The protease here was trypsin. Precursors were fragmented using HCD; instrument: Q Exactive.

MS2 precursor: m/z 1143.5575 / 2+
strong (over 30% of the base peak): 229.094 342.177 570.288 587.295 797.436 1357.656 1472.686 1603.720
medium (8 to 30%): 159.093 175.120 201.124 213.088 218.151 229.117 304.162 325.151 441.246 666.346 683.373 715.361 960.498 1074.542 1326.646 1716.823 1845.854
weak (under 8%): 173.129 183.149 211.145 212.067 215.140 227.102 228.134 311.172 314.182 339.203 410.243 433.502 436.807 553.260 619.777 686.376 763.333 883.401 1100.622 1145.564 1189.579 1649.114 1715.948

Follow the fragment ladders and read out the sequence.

The neutral mass calculated from the precursor m/z 1143.5575 and charge 2+ is 2285.100 Da.

The y series is read from the C-terminus and starts from water plus a proton (19.018):
y1 175.120: +156.102 = R
y2 304.162: +129.042 = E
y4 587.295: +283.133 = perhaps P + W (order unknown)
y6 797.436: +210.141 = perhaps L/I + P (order unknown)
y7 960.498: +163.062 = Y
y8 1074.542: +114.044 = N
y9 1189.579: +115.037 = D
y11 1357.656: +168.077 = perhaps A + P (order unknown)
y12 1472.686: +115.030 = D
y13 1603.720: +131.034 = M
y14 1716.823: +113.103 = L/I
y15 1845.854: +129.031 = E
Beyond the last y ion, up to the whole peptide (MH+): 440.25 = unidentified residues

b series, N-terminal residue first, counted from a proton (1.007):
b2 229.094: +228.087 = perhaps M + P, or N + N (order unknown)
b3 342.177: +113.083 = L/I
b4 441.246: +99.069 = V
b5 570.288: +129.042 = E
b6 683.373: +113.085 = L/I

What the steps support is [gap 228.087]LVELMD[gap 168.077]DNY[gap 210.141][gap 283.133]ER; they leave the rest open. Read L as L or I.

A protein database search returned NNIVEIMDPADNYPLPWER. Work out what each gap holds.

228.087: NN, 228.086 by calculation
168.077: PA, 168.090 by calculation
210.141: PL, 210.137 by calculation
283.133: PW, 283.132 by calculation
The peptide's calculated mass is 2285.079 Da.

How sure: secure, 99%
Annotation:
175.120,y1 +R
304.162,y2 +E
587.295,y4 +PW
797.436,y6 +PL
960.498,y7 +Y
1074.542,y8 +N
1189.579,y9 +D
1357.656,y11 +PA
1472.686,y12 +D
1603.720,y13 +M
1716.823,y14 +I
1845.854,y15 +E
229.094,b2 +NN
342.177,b3 +I
441.246,b4 +V
570.288,b5 +E
683.373,b6 +I
212.067,b2-NH3
325.151,b3-NH3
553.260,b5-NH3
666.346,b6-NH3
314.182,a3
183.149,internal PL-CO
201.124,internal VE-CO
211.145,internal PL
213.088,internal DP
228.134,internal NI
229.117,internal VE
159.093,imm. W